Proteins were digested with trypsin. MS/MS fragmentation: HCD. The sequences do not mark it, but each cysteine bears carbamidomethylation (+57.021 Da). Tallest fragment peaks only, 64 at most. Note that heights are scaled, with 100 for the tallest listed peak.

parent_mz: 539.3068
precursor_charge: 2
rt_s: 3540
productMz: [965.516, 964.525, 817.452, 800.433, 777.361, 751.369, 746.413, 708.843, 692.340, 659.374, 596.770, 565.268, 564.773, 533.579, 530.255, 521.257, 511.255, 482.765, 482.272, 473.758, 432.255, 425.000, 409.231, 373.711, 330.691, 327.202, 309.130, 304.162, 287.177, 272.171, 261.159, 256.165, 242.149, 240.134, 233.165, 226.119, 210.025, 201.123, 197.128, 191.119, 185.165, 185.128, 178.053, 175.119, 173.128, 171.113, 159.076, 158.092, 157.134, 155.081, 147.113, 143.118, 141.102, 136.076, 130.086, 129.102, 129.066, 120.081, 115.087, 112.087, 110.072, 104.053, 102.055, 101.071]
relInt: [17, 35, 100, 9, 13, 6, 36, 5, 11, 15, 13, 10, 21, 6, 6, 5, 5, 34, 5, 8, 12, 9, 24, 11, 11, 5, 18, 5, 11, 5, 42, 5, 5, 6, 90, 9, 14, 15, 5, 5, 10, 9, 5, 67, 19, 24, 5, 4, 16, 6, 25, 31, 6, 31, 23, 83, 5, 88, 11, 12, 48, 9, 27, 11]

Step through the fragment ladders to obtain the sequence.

Neutral precursor mass: 1076.599 Da, from m/z 539.3068 at charge 2+.

y series | from C-terminus | start H2O + H+ (19.018):
y1 175.119: +156.101 = R
y2 304.162: +129.043 = E
y3 432.255: +128.093 = K
y5 659.374: +227.119 = a mass that would fit A + R, or L/I + N, or Q + V
y6 746.413: +87.039 = S
y7 817.452: +71.039 = A
y8 964.525: +147.073 = F
Between the last y ion and the whole peptide (MH+): 113.08 = L/I

Sequence with mass gaps: LFAS[gap 227.119]KER. Any L could be I.

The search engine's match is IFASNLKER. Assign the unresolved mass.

227.119 = NL (calculated 227.127)
The peptide's calculated mass is 1076.598 Da.

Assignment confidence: secure
Ion assignments: 817.45 y7 | 233.17 a2 | 120.08 imm(F) | 175.12 y1 | 261.16 b2 | 746.41 y6 | 964.53 y8 | 482.77 y8²⁺ | 102.06 imm(E) | 409.23 y7²⁺ | 659.37 y5 | 432.26 y3 | 112.09 imm(R-NH3) | 373.71 y6²⁺ | 800.43 y7-NH3 | 473.76 y8-H2O²⁺ | 304.16 y2 | 159.08 AS internal | 158.09 y1-NH3